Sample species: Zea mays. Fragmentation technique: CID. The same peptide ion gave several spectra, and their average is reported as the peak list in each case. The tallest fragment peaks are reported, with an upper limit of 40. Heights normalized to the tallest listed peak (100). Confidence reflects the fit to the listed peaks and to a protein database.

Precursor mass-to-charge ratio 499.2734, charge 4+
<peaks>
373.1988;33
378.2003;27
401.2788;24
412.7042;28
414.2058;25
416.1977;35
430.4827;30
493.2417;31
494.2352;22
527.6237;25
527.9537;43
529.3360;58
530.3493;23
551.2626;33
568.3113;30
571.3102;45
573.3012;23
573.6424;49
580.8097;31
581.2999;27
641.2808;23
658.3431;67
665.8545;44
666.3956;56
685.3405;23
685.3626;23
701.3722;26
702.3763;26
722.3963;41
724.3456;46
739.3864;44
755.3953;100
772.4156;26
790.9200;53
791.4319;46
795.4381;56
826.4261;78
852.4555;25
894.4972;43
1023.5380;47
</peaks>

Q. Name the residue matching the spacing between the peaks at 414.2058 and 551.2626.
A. With a residue mass of 137.0589, histidine (H) matches the gap of 137.0568.

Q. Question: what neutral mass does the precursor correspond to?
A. Mass (neutral) 1993.064 Da, computed as (m/z − 1.00728) × 4.

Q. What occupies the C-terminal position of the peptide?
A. That is arginine (R).

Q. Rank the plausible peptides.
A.
#1 IYHHLLGHEVEHQIIR (0.99)

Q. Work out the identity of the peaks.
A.
y4 529.3360
y6 795.4381
y5 666.3956
y13++ 790.9200
y8 1023.5380
b12-H2O++ 724.3456
y13++ isotope 791.4319
y11++ 665.8545
y13+++ isotope 527.9537
y7 894.4972
y12++ 722.3963
b4 551.2626
y9++ 580.8097
b3 414.2058
y13+++ 527.6237
y3 401.2788
y14+++ 573.3012